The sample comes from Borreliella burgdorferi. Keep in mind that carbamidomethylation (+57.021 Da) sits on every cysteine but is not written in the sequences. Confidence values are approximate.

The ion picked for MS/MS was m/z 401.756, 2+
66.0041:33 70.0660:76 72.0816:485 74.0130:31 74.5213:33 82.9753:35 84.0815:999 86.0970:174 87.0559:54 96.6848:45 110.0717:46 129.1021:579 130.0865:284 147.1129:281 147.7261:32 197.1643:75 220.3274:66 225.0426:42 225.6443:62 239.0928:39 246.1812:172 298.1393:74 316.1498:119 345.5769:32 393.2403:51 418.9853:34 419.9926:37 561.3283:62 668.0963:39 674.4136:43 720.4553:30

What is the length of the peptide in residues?
The peptide is 7 residues long.

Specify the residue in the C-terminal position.
Lysine, written K.

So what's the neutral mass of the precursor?
Result 801.497 Da; calc: (m/z − 1.00728) × 2.

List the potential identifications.
KLN[Deamidated]SIVK, very strong

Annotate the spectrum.
72.0816 immonium V; 84.0815 immonium K-NH3; 86.0970 immonium L/I; 129.1021 y1-H2O; 130.0865 y1-NH3; 147.1129 y1; 246.1812 y2; 298.1393 int LN[Deamidated]S-H2O; 316.1498 int LN[Deamidated]S; 393.2403 p-NH3++; 561.3283 y5; 674.4136 y6

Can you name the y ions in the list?
y1, y2, y5 and y6.

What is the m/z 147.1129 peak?
m/z 147.1129: y1, the last residue (K), charge 1+.